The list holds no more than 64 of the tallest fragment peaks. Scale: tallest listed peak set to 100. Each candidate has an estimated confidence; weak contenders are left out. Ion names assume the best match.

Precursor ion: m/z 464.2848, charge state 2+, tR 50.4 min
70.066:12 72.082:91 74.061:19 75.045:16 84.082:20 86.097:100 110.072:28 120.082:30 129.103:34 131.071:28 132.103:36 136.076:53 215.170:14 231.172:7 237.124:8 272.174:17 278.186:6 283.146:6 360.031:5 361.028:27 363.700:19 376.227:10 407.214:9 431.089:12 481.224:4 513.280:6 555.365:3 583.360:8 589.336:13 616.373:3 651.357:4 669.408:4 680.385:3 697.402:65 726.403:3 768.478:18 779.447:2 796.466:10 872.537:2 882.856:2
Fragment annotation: y1 +L (132.10), y2 +V (231.17), b5 (583.36), b6 +N (697.40), b7 +V (796.47), b7-NH3 (779.45), a5 (555.37), a6 (669.41), a7 (768.48), int RELN (513.28), immonium V (72.08), immonium L/I (86.10)
Proposed peptides:
#1 AIRELNVL: highly likely, 85%
Modified residues: none; Elemental formula: C41H74N12O12; Calculated mass: 926.5549 Da; Matched intensity: 46%; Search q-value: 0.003; Protein's organism: Plasmodium falciparum; Residues the ladder does not order: A1-L5

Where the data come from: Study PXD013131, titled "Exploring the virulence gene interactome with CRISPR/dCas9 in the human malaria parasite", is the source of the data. Source organism: Plasmodium falciparum 3D7. The sample: strain: 3D7. Cleaved with trypsin. MS2 spectra: HCD, acquired on Q Exactive HF-X.